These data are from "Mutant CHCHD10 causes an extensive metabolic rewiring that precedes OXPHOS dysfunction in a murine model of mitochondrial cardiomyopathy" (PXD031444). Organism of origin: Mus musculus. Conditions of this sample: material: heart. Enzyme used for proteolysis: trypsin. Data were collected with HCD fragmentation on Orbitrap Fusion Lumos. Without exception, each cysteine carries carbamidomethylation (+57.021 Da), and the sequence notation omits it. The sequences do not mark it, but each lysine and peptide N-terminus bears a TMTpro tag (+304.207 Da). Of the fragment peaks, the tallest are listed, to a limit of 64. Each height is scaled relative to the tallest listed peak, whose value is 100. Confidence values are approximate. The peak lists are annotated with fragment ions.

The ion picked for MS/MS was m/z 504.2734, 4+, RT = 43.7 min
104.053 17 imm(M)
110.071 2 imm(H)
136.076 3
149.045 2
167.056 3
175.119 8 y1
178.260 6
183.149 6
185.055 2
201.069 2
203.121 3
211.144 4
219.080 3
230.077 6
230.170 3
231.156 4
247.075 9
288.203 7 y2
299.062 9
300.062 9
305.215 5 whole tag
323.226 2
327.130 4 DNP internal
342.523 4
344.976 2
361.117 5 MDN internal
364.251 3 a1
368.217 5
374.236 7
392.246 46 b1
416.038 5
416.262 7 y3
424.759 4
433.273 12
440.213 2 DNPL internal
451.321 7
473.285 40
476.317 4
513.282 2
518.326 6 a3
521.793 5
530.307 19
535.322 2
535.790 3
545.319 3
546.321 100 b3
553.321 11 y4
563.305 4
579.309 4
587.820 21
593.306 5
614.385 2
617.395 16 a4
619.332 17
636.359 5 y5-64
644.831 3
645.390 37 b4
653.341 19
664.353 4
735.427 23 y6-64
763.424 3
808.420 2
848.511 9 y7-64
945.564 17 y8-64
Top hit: SPGVMDNPLVM[+15.9949]HQLR, 80%; else SPGVM[+15.9949]DNPLVMHQLR, 10%
From protein: Myosin-7 (Myh7, Q91Z83); Position in protein: 680-694; Observed mass: 2013.064 Da